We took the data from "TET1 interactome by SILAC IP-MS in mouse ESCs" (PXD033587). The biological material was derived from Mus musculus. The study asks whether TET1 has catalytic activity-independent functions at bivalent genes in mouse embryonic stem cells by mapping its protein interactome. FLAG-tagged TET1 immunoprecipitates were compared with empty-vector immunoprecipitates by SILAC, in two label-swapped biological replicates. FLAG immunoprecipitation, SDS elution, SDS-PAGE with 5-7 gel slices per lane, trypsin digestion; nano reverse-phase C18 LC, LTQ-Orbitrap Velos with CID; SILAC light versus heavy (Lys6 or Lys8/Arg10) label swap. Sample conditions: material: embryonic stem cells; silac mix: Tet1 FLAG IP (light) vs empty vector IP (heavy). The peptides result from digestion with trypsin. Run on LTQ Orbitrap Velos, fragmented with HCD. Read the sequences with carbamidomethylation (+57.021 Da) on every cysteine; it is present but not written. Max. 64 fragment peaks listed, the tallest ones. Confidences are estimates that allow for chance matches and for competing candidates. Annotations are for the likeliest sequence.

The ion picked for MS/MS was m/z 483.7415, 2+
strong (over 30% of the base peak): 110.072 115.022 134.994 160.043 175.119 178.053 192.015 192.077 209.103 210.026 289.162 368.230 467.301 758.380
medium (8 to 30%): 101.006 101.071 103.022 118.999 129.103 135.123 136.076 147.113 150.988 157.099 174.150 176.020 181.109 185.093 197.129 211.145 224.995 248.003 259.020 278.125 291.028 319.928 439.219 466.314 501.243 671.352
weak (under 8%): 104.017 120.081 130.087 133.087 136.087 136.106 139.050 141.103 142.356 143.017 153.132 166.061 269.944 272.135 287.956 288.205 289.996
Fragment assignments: {"175.119": "y1 +R", "289.162": "y2 +N", "501.243": "y4 +PD", "671.352": "y6 +GL", "758.380": "y7 +S", "209.103": "b2 +AH", "272.135": "y2-NH3", "439.219": "y8-H2O++", "278.125": "b3-H2O", "181.109": "a2", "110.072": "immonium H"}
ID: AHSGLPDNR (confidence 0.99)
PTMs: none; Calculated monoisotopic mass: 965.4679 Da; Precursor mass error: +0.6 ppm; Cleavages seen: 5 of 8; Source protein: Protein virilizer homolog (Virma, A2AIV2); Position in protein: 49-57; Species: Mus musculus